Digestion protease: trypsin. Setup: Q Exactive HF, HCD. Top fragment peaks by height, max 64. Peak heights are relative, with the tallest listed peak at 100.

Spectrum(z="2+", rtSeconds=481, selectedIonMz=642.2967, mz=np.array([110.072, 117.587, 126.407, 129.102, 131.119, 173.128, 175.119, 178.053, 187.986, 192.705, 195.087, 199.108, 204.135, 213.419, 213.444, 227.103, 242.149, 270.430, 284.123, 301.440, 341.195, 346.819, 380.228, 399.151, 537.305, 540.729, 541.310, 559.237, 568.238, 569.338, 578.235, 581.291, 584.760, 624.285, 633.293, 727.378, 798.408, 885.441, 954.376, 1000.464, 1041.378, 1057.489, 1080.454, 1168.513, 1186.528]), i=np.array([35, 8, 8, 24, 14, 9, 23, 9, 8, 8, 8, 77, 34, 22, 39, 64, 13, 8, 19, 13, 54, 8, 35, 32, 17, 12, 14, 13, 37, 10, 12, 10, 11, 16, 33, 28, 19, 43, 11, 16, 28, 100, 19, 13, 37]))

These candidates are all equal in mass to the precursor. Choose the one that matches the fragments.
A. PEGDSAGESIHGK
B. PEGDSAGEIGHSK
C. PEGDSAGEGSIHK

A = PEGDSAGESIHGK.

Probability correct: 99%
Assigned peaks:
110.072,imm(H)
129.102,y1-H2O
195.087,internal-HG
199.108,a2
204.135,y2
227.103,b2
284.123,b3
341.195,y3
399.151,b4
540.729,b11++
541.310,y5
584.760,y12-H2O++
633.293,precursor-H2O++
727.378,y7
798.408,y8
885.441,y9
1000.464,y10
1057.489,y11
1080.454,b11
1168.513,y12-H2O
1186.528,y12